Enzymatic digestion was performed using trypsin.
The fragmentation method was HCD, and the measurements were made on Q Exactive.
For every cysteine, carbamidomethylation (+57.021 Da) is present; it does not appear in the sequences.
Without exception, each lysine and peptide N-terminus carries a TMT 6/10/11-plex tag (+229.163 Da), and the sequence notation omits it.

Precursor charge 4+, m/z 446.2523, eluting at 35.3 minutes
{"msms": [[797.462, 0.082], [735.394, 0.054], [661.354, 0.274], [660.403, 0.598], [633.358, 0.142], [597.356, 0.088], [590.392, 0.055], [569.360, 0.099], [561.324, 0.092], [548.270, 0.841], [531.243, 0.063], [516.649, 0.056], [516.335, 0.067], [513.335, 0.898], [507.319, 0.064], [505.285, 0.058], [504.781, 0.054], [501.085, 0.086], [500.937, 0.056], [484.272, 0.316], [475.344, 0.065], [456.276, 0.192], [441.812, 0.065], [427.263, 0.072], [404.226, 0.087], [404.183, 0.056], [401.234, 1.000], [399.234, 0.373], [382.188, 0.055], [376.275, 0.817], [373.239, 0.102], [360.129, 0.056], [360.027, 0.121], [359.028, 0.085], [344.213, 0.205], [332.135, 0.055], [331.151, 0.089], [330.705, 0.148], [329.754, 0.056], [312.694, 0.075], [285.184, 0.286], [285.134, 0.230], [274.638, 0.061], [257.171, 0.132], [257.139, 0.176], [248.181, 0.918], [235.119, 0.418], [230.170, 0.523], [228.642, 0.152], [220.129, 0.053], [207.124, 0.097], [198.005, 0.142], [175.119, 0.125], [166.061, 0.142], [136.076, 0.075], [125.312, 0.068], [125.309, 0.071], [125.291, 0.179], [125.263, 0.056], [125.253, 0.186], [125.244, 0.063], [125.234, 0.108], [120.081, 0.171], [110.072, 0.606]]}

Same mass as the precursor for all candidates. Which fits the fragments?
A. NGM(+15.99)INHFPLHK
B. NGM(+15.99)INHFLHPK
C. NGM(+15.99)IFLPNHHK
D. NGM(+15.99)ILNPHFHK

Choice D (NGM(+15.99)ILNPHFHK). b and y ion matches: 8 for A, 6 for B, 8 for C and 13 for D.

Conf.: near certain
Fragment annotation: 110.072 is Imm-H, 120.081 is Imm-F, 207.124 is int(PH-CO), 230.170 is cleaved tag, 235.119 is int(PH), 257.139 is int(HF-CO), 257.171 is y2++, 285.134 is int(HF), 330.705 is y3++, 344.213 is b1, 373.239 is a2, 376.275 is y1, 382.188 is int(PHF), 399.234 is y4++, 401.234 is b2, 484.272 is b3-CH4SO, 504.781 is y6++, 505.285 is y6++ M+1, 513.335 is y2, 531.243 is b3-NH3, 548.270 is b3, 561.324 is y7++, 597.356 is b4-CH4SO, 633.358 is a4, 660.403 is y3, 661.354 is b4, 797.462 is y4